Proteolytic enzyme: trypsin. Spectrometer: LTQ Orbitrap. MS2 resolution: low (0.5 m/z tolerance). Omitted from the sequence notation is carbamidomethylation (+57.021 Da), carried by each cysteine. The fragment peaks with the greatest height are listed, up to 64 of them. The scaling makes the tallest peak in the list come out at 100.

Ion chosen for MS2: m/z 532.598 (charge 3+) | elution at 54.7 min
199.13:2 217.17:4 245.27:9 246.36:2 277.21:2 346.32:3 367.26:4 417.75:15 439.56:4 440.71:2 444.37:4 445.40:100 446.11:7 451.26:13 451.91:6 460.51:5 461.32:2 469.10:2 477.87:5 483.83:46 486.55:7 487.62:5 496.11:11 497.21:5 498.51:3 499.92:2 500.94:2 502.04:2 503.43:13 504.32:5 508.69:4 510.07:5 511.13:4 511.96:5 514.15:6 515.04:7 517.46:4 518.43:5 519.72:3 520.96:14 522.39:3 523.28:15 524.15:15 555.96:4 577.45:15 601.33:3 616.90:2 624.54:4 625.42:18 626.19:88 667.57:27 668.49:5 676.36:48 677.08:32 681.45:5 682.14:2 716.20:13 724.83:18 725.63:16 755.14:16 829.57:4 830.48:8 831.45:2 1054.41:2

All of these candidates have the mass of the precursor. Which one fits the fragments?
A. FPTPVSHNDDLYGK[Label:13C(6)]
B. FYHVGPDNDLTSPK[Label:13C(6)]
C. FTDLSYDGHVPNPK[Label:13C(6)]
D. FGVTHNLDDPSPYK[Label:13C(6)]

(A)
Matched ions (b and y): 15 for A, 3 for B, 4 for C and 3 for D.

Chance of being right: 0.99
Matched peaks: y4+ (486.55); y7+ (830.48); y10++ (577.45); y11++ (626.19); y11+++ (417.75); y12++ (676.36); y13++ (724.83); y13+++ (483.83); b2+ (245.27); b3+ (346.32); b9++ (498.51); b10++ (555.96); y12-H2O++ (667.57); a2+ (217.17); y6+ or y13-H2O++ (716.20); y7+ M+1 (831.45)